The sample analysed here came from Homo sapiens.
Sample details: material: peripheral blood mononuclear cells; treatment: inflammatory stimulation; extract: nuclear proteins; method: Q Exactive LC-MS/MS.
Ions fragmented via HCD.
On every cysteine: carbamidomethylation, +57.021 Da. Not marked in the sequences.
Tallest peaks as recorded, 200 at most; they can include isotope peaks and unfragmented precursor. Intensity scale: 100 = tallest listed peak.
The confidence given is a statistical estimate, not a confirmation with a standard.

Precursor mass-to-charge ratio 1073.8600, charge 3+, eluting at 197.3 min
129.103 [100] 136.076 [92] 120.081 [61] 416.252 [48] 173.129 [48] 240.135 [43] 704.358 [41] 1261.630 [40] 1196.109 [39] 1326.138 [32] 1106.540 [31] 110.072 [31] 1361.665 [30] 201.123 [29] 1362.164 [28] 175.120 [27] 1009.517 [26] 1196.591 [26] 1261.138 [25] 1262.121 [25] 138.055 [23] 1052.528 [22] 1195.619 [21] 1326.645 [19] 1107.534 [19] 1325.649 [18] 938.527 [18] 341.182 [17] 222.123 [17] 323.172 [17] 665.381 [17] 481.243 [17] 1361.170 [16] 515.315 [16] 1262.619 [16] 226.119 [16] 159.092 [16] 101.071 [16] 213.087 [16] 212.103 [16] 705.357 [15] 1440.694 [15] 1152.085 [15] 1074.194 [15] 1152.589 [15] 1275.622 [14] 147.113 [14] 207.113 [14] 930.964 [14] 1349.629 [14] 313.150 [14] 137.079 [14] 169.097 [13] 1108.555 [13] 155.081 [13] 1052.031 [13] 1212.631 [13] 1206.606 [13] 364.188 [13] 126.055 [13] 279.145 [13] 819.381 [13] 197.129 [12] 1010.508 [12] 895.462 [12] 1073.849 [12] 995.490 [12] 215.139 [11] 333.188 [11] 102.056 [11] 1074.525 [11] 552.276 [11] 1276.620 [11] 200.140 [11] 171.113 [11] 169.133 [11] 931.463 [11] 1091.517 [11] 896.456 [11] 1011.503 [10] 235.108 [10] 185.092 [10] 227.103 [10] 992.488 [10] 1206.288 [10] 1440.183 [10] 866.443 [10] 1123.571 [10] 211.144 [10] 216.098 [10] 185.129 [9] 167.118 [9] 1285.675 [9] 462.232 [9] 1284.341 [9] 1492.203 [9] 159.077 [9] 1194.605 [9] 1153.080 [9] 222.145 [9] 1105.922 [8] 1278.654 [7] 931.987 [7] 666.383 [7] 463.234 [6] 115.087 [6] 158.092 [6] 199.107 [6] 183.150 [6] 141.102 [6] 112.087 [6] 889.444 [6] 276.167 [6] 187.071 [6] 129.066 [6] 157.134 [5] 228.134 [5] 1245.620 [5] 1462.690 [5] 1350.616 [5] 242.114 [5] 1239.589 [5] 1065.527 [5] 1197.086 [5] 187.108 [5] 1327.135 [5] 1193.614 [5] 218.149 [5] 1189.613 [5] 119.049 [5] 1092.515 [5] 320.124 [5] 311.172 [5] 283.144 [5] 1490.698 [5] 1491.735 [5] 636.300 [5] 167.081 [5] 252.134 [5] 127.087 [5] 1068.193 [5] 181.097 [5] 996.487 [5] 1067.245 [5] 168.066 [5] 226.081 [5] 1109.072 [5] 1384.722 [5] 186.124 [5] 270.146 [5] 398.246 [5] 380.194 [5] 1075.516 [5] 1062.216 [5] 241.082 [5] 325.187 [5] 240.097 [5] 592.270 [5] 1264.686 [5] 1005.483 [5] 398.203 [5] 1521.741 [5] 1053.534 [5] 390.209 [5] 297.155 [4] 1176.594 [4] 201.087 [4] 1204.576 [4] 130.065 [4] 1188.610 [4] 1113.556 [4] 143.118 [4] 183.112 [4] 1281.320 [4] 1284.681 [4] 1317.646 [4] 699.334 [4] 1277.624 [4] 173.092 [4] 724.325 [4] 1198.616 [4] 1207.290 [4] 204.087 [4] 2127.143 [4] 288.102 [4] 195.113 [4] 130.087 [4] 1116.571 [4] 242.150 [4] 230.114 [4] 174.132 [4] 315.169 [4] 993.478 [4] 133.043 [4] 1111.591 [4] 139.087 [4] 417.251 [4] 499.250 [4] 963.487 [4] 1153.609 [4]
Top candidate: (-17.03)-QKTGTAEMSSILEERILGADTSVDLEETGR 99%
Monoisotopic mass: 3218.5613 Da | Intensity explained: 33% | Backbone bonds with an ion: 22 of 29 | Protein match: ATP synthase F(1) complex subunit alpha, mitochondrial (ATP5F1A, P25705) | Order taken from the database: Q1-K2, R15-I16, G18-D20, S22-V23, L25-E26, T28-G29
Peaks accounted for: 101.071 -> imm. Q, 102.056 -> imm. E, 112.087 -> imm. R-17, 158.092 -> y1-17, 175.120 -> y1, 212.103 -> int(GTA-18), 222.123 -> b2-18, 230.114 -> int(GTA), 240.135 -> b2, 242.150 -> int(LGA), 323.172 -> b3-18, 333.188 -> y3, 341.182 -> b3, 380.194 -> b4-18, 398.203 -> b4, 462.232 -> y4, 463.234 -> y4 M+1, 481.243 -> b5-18, 499.250 -> b5, 552.276 -> b6-18, 699.334 -> b7, 704.358 -> y6, 705.357 -> y6 M+1, 819.381 -> y7, 866.443 -> y16(2+), 930.964 -> y17(2+), 931.463 -> y17(2+) M+1, 995.490 -> y18(2+), 1005.483 -> y9, 1052.031 -> y19(2+), 1052.528 -> y19(2+) M+1, 1068.193 -> precursor-17(3+), 1106.540 -> y10, 1107.534 -> y10 M+1, 1108.555 -> y20(2+), 1152.085 -> y21(2+), 1152.589 -> y21(2+) M+1, 1195.619 -> y22(2+), 1261.138 -> y23(2+), 1261.630 -> y23(2+) M+1, 1262.121 -> y23(2+) M+2, 1262.619 -> y23(2+) M+3, 1325.649 -> y24(2+), 1349.629 -> y13, 1361.170 -> y25(2+), 1361.665 -> y25(2+) M+1, 1362.164 -> y25(2+) M+2, 1440.183 -> y27(2+), 1440.694 -> y27(2+) M+1, 1462.690 -> y14, 1490.698 -> y28(2+)